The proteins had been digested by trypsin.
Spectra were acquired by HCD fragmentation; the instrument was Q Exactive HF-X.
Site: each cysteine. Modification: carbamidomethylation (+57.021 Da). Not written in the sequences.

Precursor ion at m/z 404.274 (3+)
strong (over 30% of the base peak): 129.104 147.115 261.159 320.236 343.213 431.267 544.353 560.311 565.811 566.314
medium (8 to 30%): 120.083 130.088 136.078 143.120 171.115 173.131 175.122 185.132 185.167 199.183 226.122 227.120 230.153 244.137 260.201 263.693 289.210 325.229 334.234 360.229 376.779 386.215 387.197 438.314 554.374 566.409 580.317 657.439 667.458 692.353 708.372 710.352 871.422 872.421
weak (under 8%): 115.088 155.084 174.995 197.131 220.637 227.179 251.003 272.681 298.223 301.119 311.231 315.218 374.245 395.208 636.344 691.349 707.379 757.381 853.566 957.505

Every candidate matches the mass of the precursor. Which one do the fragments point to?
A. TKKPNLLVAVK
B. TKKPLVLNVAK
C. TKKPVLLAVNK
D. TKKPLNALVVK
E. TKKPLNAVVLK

C, which is TKKPVLLAVNK.

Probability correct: 0.99
Ion assignments: y1-H2O (129.104); y4 (431.267); y5 (544.353); y2 (261.159); y1 (147.115); y1-NH3 (130.088); y3 (360.229); b6 (667.458); y6 (657.439); b6^2 (334.234); b3-NH3^2 (171.115); b5 (554.374); b2 (230.153); b6-H2O^2 (325.229); internal KPVL (438.314); y5^2 (272.681); y8 (853.566)